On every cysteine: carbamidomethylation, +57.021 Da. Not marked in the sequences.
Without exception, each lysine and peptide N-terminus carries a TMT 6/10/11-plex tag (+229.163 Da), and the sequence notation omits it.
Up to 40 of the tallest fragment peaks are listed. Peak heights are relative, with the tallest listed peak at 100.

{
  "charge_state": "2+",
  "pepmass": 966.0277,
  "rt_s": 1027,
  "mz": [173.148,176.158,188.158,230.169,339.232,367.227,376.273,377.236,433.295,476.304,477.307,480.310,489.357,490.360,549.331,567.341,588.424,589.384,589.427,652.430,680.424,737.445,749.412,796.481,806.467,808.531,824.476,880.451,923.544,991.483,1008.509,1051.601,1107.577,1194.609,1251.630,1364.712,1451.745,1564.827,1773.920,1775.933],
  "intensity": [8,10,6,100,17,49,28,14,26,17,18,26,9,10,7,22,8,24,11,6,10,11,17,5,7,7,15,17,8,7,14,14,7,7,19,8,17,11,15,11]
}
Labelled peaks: 230.169 (cleaved tag) | 339.232 (a1+) | 367.227 (b1+) | 376.273 (y1+) | 433.295 (y2+) | 480.310 (b2+) | 549.331 (b3-H2O+) | 567.341 (b3+) | 589.384 (y4+) | 652.430 (a4+) | 680.424 (b4+) | 737.445 (b5+) | 749.412 (y5+) | 796.481 (a6+) | 806.467 (b6-H2O+) | 824.476 (b6+) | 880.451 (y6+) | 923.544 (b7+) | 991.483 (y7-NH3+) | 1008.509 (y7+) | 1051.601 (b8+) | 1107.577 (y8+) | 1194.609 (y9+) | 1251.630 (y10+) | 1364.712 (y11+) | 1451.745 (y12+) | 1564.827 (y13+)
Suggested sequence: HLSLGSVQMCGVGK, 99%
Modified residues: only the fixed ones | Elemental formula: C77[13C]8H145N21[15N]2O23S2 | Monoisotopic mass: 1930.0534 Da | Error: -6.5 ppm | Explained intensity: 78% | Cleavages seen: 12 of 13 | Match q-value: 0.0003 | Measured neutral mass: 1930.041 Da | Order not shown by the fragments: G11-V12

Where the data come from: Digestion enzyme: trypsin. Tandem mass spectra were obtained by HCD.